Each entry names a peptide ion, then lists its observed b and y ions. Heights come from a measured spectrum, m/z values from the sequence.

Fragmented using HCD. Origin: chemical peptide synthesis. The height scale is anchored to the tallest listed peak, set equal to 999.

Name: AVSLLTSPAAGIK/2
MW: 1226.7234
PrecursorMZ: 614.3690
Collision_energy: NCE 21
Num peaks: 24
147.113 67 y1
171.113 180 b2
258.145 137 b3
260.197 22 y2
317.218 31 y3
371.229 216 b4
388.255 17 y4
429.258 46 y9++
459.293 2 y5
484.313 276 b5
485.800 23 y10++
529.316 177 y11++
556.345 202 y6
578.850 10 y12++
585.361 104 b6
643.377 387 y7
672.393 27 b7
744.425 999 y8
857.509 483 y9
911.520 13 b10
968.541 21 b11
970.593 80 y10
1057.625 256 y11
1081.625 29 b12

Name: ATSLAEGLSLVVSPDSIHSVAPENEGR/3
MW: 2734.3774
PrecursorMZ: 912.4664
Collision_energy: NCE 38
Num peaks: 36
173.092 267 b2
175.119 220 y1
181.095 26 y3++
232.140 321 y2
238.117 34 y4++
260.124 163 b3
351.164 90 y6++
361.183 57 y3
373.208 209 b4
444.245 132 b5
475.226 292 y4
548.263 305 y10++
573.288 48 b6
604.269 56 y5
630.309 73 b7
648.321 64 y12++
701.321 999 y6
705.834 54 y13++
743.393 39 b8
754.360 320 y14++
772.358 878 y7
797.876 256 y15++
830.425 28 b9
847.411 120 y16++
871.427 435 y8
896.945 69 y17++
958.459 921 y9
997.003 59 y19++
1095.518 746 y10
1208.602 105 y11
1295.634 337 y12
1410.661 82 y13
1507.714 622 y14
1594.746 454 y15
1693.814 268 y16
1792.882 49 y17

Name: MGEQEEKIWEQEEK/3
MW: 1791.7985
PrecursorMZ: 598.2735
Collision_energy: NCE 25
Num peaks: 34
147.113 17 y1
189.069 78 b2
276.155 37 y2
318.112 52 b3
331.653 4 y5++
405.198 9 y3
416.679 12 b7++
424.693 26 y6++
446.170 18 b4
473.221 18 b8++
481.235 14 y7++
533.257 38 y4
545.282 23 y8++
566.261 17 b9++
575.213 17 b5
609.804 52 y9++
630.782 12 b10++
662.299 77 y5
674.325 81 y10++
694.811 6 b11++
704.256 19 b6
738.354 143 y11++
759.332 15 b12++
802.876 160 y12++
823.854 10 b13++
831.386 999 y13++
848.378 124 y6
945.435 33 b8
961.463 32 y7
1089.557 9 y8
1131.514 7 b9
1218.600 8 y9
1260.557 5 b10
1347.643 3 y10

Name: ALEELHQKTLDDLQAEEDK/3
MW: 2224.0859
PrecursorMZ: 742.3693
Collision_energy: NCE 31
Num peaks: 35
147.113 445 y1
185.128 999 b2
262.140 508 y2
314.171 311 b3
391.182 271 y3
443.214 247 b4
475.259 85 b8++
520.225 289 y4
525.783 192 b9++
556.298 107 b5
582.325 106 b10++
591.262 698 y5
639.838 280 b11++
693.357 230 b6
697.352 256 b12++
702.846 134 y12++
719.321 495 y6
753.894 118 b13++
766.876 171 y13++
821.415 145 b7
832.405 562 y7
835.405 734 y14++
891.947 397 y15++
917.963 87 b16++
947.432 688 y8
956.468 479 y16++
982.484 84 b17++
1020.990 953 y17++
1039.997 90 b18++
1062.459 627 y9
1077.532 116 y18++
1175.543 284 y10
1276.590 240 y11
1404.685 144 y12
1532.744 86 y13

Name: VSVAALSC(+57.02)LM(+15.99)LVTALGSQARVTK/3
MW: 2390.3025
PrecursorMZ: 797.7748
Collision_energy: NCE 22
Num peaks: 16
147.113 18 y1
187.108 80 b2
286.176 77 b3
357.213 124 b4
428.250 119 b5
541.334 137 b6
745.922 28 y14++
788.397 38 b8
802.464 82 y15++
882.479 237 y16++
925.995 999 y17++
982.537 656 y18++
1018.056 572 y19++
1053.574 430 y20++
1103.108 102 y21++
1146.624 44 y22++

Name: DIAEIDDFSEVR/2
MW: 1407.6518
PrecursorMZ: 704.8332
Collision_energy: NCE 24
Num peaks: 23
175.119 83 y1
229.118 727 b2
274.187 87 y2
300.155 451 b3
403.230 61 y3
429.198 675 b4
490.262 173 y4
490.738 85 y8++
542.282 110 b5
555.259 28 y9++
590.778 156 y10++
637.330 172 y5
647.320 6 y11++
657.309 20 b6
752.357 219 y6
772.336 13 b7
867.384 999 y7
919.404 15 b8
980.468 768 y8
1006.436 7 b9
1109.511 372 y9
1180.548 536 y10
1234.547 5 b11

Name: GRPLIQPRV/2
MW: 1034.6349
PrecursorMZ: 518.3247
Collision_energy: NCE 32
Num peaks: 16
118.086 18 y1
214.130 494 b2
333.208 11 b6++
371.240 83 y3
381.735 10 b7++
411.763 244 y7++
424.267 31 b4
459.785 134 b8++
489.814 32 y8++
499.299 77 y4
537.351 109 b5
612.383 145 y5
665.409 316 b6
725.467 64 y6
762.462 13 b7
822.520 999 y7

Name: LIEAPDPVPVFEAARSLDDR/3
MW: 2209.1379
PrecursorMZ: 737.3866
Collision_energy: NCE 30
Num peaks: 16
175.119 119 y1
227.175 360 b2
290.146 245 y2
356.218 263 b3
427.255 84 b4
452.236 8 y8++
590.291 11 y10++
688.352 221 y12++
737.886 183 y13++
786.412 999 y14++
843.926 80 y15++
892.452 826 y16++
903.464 20 y8
927.971 181 y17++
992.492 302 y18++
1049.034 14 y19++

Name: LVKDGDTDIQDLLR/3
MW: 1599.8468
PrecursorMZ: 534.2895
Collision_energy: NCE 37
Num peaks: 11
175.119 631 y1
213.160 155 b2
288.203 253 y2
401.287 674 y3
456.282 105 b4
516.314 848 y4
628.330 189 b6
644.373 999 y5
657.333 63 b12++
757.457 177 y6
844.405 309 b8

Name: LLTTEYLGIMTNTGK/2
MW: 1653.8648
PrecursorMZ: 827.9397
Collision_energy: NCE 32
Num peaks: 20
147.113 62 y1
204.134 93 y2
227.175 507 b2
305.182 149 y3
328.223 123 b3
419.225 177 y4
429.271 16 b4
520.273 334 y5
558.313 61 b5
651.313 519 y6
721.377 50 b6
764.397 153 y7
821.419 999 y8
834.461 19 b7
934.503 500 y9
1097.566 463 y10
1226.609 204 y11
1327.656 188 y12
1428.704 252 y13
1541.788 18 y14

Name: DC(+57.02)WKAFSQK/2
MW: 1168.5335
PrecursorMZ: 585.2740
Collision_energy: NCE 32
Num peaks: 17
147.113 520 y1
275.171 101 y2
276.065 999 b2
331.142 13 b5++
362.203 362 y3
404.676 19 b6++
447.745 161 y7++
462.144 148 b3
509.272 279 y4
527.761 550 y8++
580.309 733 y5
590.239 49 b4
661.276 207 b5
708.404 596 y6
808.345 144 b6
894.483 509 y7
1023.435 86 b8